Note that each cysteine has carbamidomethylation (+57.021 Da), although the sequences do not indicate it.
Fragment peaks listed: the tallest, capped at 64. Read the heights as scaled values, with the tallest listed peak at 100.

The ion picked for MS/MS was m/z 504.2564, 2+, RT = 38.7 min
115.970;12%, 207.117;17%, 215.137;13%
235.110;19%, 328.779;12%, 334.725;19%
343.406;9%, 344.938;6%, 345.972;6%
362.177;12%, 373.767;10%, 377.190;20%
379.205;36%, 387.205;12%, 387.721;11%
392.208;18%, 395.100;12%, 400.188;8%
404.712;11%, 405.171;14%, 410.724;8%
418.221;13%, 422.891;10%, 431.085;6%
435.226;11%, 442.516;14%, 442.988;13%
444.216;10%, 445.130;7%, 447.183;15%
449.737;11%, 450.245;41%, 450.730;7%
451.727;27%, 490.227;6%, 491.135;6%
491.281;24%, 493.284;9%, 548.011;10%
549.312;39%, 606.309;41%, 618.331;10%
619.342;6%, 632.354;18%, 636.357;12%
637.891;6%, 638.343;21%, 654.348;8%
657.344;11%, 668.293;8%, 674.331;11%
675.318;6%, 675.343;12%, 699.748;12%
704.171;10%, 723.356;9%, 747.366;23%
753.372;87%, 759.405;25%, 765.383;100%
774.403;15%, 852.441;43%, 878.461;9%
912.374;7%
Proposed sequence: ELESVAGFR [very strong, 99%]
Elemental formula: C44H70N12O15
Calculated monoisotopic mass: 1006.5084 Da
Precursor error: -10.0 ppm
Backbone bonds with an ion: 6 of 8
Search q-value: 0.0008
Protein: phosphatidylinositol-3,5-bisphosphate 3-phosphatase (MTMR3, A0A3Q1MNY6)
Protein positions: 205-213
Protein's organism: Bos taurus
Observed mass: 1006.498 Da
Residues the ladder does not order: G7-R9
Fragment matches: 379.205 -> y3; 450.245 -> y4; 549.312 -> y5; 636.357 -> y6; 765.383 -> y7; 878.461 -> y8; 362.177 -> y3-17; 618.331 -> y6-18; 747.366 -> y7-18; 215.137 -> a2

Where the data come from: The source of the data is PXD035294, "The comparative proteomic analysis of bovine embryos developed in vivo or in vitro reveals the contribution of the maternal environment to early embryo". The biological source of the sample is Bos taurus. The proteins had been digested by trypsin. Spectrometer: timsTOF.